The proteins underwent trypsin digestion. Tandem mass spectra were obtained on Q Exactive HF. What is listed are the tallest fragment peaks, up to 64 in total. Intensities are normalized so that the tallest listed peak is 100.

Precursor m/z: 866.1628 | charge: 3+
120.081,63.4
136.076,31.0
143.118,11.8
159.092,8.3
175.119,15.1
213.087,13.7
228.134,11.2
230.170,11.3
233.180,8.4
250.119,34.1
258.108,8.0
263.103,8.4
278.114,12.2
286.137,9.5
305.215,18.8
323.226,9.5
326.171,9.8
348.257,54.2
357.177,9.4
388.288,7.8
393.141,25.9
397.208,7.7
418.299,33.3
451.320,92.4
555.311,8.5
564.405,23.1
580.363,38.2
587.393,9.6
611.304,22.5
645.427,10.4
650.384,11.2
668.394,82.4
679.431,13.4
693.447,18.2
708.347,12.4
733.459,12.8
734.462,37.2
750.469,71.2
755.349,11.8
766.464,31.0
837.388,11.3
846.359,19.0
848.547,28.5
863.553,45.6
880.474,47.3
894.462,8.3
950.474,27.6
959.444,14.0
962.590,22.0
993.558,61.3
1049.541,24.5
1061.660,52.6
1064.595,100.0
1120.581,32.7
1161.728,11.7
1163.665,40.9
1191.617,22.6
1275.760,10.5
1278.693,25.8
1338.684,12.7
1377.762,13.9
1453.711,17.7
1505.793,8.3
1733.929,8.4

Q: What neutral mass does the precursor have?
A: 2595.467 Da [(m/z − 1.00728) × 3].

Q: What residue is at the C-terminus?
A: K = lysine.

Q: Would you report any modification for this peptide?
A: Yep: a TMTpro tag on the N-terminus and a TMTpro tag on K18.

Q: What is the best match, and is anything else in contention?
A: [+304.2071]-YSIPDLAVDVEQVIGLEK[+304.2071] 99%

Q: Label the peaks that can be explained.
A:
* 136.08 = immonium Y
* 213.09 = PD internal
* 228.13 = QV internal
* 258.11 = EQ internal
* 305.22 = whole tag
* 326.17 = IPD internal
* 357.18 = VEQ internal
* 397.21 = PDLA internal
* 451.32 = y1
* 555.31 = b2
* 580.36 = y2
* 611.30 = PDLAVD internal
* 650.38 = b3-H2O
* 668.39 = b3
* 693.45 = y3
* 750.47 = y4
* 863.55 = y5
* 880.47 = b5
* 993.56 = b6
* 1064.60 = b7
* 1163.67 = b8
* 1278.69 = b9
* 1377.76 = b10
* 1733.93 = b13